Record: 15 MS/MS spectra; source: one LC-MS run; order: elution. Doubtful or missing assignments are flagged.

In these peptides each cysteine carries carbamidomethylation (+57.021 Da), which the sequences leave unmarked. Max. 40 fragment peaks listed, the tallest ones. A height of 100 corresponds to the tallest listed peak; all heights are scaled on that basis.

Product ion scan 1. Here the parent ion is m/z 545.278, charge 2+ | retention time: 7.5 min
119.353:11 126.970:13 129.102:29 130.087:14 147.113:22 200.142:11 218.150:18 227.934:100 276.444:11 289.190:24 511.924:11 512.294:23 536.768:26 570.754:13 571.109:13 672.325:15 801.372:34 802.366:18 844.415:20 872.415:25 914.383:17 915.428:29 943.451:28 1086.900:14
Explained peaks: y1 147.113, y2 218.150, y3 289.190, b5 512.294, b6 672.325, b7 801.372, b8 872.415, b9 943.451, y1-H2O 129.102, y1-NH3 130.087, y2-H2O 200.142, y9-H2O 915.428, a8 844.415, precursor-NH3²⁺ 536.768
Top candidate: RAVANCEAAK
Confidence: 0.90
Calculated monoisotopic mass: 1088.5397 Da

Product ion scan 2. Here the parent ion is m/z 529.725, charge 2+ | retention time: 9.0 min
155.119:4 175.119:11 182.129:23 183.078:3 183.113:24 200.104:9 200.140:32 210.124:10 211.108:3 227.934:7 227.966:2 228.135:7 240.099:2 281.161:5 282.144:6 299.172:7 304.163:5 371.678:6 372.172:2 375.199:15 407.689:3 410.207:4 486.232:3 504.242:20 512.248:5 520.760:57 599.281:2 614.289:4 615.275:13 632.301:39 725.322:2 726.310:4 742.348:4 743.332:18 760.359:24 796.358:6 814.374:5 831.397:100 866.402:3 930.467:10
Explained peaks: y1 175.119, y4 512.248, y5 599.281
Top candidate: DTQDSSSYR
Confidence: 0.60
Could also be: none of these, 0.40
Likely interfering peptide: QVAQQEAER [z=2] - b2 228.135, b3 299.172, y2 304.163, y3 375.199, y4 504.242, y5 632.301, y6 760.359, y7 831.397, y8 930.467

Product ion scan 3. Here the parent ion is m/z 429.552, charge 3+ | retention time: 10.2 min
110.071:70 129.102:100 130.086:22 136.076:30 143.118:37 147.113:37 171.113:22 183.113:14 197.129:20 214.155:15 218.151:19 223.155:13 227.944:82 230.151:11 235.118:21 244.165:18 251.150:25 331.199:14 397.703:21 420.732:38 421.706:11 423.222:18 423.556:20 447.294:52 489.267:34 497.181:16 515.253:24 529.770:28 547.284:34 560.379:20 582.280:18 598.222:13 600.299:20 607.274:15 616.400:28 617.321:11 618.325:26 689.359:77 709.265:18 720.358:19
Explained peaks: y1 147.113, y2 218.151, y4 447.294, y5 560.379, b2 235.118, b4 497.181, y1-H2O 129.102, y1-NH3 130.086, b6-H2O 709.265, Imm-H 110.071
Top candidate: HPM[Oxidation]DTEITKAK
Confidence: 0.98
Calculated monoisotopic mass: 1285.6336 Da

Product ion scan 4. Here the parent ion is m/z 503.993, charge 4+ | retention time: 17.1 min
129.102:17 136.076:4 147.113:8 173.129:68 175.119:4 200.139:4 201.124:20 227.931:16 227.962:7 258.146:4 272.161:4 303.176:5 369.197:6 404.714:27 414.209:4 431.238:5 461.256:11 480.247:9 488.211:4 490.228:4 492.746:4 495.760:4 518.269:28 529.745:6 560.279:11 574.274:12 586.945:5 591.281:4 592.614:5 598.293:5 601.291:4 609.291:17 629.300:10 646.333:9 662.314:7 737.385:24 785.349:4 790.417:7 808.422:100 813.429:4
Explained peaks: none
Top candidate: no confident match

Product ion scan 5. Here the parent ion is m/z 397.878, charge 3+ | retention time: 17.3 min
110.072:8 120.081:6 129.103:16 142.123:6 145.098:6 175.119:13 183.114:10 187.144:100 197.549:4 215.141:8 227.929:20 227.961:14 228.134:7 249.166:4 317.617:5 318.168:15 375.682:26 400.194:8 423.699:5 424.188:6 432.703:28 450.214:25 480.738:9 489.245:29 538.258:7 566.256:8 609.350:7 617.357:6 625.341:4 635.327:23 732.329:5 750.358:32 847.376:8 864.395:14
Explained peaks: none
Top candidate: no confident match

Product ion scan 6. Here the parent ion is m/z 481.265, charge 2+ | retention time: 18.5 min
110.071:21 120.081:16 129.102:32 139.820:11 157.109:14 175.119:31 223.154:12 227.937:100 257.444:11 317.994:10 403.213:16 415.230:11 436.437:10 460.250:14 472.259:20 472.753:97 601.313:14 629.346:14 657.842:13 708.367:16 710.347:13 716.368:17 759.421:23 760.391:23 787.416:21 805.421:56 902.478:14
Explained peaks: y1 175.119, y6 708.367, y7 805.421, y7²⁺ 403.213, b5 629.346, b6 716.368, b7 787.416, y1-H2O 157.109, y4-NH3 415.230, a7 759.421, precursor-H2O²⁺ 472.259, precursor-NH3²⁺ 472.753, Imm-F 120.081
Top candidate: RPEFVSAR
Confidence: 0.90
Calculated monoisotopic mass: 960.5141 Da

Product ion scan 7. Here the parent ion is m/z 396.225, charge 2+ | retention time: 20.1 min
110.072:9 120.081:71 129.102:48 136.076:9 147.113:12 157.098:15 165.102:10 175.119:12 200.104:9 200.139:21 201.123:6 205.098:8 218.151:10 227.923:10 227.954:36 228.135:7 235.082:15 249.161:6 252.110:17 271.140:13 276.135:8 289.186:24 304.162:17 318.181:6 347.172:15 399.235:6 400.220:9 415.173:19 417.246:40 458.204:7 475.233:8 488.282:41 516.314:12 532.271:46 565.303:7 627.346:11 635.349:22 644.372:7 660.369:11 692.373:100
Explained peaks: y1 147.113, y2 218.151, y3 289.186, y4 417.246, y5 488.282, y6 635.349, y6²⁺ 318.181, y7 692.373, b2 157.098, b3 304.162, y2-H2O 200.139, y2-NH3 201.123, y4-H2O 399.235, y4-NH3 400.220, a2 129.102, internal-AQ 200.104, internal-GF 205.098, internal-AQA 271.140, internal-GFA 276.135, internal-FAQ 347.172, Imm-F 120.081
Top candidate: VGFAQAAK
Confidence: 0.99
Calculated monoisotopic mass: 790.4337 Da

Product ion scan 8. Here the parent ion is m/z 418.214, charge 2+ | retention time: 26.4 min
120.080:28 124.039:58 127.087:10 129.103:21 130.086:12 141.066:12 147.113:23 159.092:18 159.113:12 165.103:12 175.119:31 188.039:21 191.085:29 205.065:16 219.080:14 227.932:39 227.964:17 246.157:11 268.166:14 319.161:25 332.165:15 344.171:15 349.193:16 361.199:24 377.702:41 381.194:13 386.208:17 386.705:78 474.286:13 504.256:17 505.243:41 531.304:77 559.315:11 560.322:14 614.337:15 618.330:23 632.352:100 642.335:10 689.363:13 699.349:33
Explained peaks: none
Top candidate: no peptide assigned

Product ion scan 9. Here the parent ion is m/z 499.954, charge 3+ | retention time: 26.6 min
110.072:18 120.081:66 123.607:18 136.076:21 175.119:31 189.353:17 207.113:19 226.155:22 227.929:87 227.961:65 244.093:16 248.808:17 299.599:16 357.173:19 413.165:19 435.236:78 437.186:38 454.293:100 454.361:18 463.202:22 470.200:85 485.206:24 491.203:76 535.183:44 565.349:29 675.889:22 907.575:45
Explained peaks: none
Top candidate: not identified

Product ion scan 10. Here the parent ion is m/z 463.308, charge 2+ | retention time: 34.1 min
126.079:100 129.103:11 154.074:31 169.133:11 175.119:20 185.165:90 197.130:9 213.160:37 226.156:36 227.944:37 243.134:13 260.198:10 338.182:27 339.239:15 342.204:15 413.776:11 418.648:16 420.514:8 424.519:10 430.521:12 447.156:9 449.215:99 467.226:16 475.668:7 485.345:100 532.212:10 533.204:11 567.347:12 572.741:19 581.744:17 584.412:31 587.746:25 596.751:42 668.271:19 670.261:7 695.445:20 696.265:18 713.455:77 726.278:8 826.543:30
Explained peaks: y2 260.198, y4 485.345, y5 584.412, y6 713.455, y7 826.543, y7²⁺ 413.776, b2 213.160, b3 342.204, y1-H2O 129.103, y6-H2O 695.445, a2 185.165, internal-PKL 339.239
Top candidate: VLEVPKLK
Confidence: 0.90
Calculated monoisotopic mass: 924.6008 Da

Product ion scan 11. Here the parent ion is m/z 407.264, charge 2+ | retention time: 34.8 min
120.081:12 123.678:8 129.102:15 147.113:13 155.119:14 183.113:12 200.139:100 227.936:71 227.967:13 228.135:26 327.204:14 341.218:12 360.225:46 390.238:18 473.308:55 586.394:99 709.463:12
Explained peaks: y1 147.113, y4 360.225, y5 473.308, y6 586.394, b2 228.135, b3 341.218, y1-H2O 129.102, a2 200.139, internal-LGGV 327.204
Top candidate: NIILGGVK
Confidence: 0.80
Could also be: none of these, 0.20

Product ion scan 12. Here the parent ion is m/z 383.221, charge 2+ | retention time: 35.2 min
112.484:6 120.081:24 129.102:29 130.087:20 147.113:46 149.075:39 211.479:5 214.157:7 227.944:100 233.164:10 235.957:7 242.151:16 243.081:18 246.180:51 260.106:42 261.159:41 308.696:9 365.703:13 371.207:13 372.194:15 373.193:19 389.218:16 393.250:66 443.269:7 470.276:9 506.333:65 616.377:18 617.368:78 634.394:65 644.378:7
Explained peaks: y1 147.113, y2 246.180, y3 393.250, y4 506.333, y6 634.394, b3 260.106, b4 373.193, y1-H2O 129.102, y1-NH3 130.087, y6-NH3 617.368, internal-LF-CO 233.164, internal-GAL 242.151, internal-LF 261.159, internal-GALF 389.218, Imm-F 120.081
Top candidate: MGALFVK
Confidence: 0.80
Could also be: none of these, 0.20

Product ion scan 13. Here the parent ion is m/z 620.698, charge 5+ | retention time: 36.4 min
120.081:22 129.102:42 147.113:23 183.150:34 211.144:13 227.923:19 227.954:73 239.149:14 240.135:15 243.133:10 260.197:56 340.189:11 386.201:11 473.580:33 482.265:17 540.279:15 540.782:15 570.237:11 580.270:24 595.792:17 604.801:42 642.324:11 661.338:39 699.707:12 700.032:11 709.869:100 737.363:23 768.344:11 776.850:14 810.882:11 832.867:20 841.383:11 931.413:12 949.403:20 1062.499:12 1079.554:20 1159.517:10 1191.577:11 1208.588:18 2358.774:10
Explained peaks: none
Top candidate: none found

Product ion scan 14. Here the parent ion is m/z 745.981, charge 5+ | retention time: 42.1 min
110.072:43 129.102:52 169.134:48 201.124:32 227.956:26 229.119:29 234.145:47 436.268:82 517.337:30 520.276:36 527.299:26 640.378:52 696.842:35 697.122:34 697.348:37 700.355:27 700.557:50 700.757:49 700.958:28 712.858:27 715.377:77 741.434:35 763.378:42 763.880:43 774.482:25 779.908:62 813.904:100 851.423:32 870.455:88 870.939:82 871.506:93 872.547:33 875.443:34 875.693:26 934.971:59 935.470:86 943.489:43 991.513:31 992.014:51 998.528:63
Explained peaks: y2 234.145, y5 517.337, y8 774.482, y9²⁺ 436.268, y15²⁺ 779.908, y15³⁺ 520.276, y32⁵⁺ 700.355, b2 229.119, b9 943.489, y1-H2O 129.102, a2 201.124, Imm-H 110.072, y32⁵⁺+i 700.557, y32⁵⁺+2i 700.757, y32⁵⁺+3i 700.958
Top candidate: LDPVGAKFDPYEHEALFHTPM[Oxidation]EGKEPGTVALVSK
Confidence: 0.60
Could also be: none of these, 0.40

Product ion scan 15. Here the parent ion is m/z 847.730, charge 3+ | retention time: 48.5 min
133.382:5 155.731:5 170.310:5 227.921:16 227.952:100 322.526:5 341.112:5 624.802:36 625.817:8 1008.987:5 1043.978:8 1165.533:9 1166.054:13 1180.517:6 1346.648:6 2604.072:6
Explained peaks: none
Top candidate: unknown

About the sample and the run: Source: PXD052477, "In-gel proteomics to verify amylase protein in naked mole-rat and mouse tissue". Species in the dataset: Mus musculus and Heterocephalus glaber. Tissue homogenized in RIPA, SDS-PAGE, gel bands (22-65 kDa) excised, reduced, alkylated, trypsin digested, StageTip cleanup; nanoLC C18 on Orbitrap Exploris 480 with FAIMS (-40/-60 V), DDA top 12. Recorded for this sample: extract: in-gel tryptic digest. Proteolysis was carried out with trypsin. How were the spectra acquired? On Orbitrap Exploris 480, using HCD.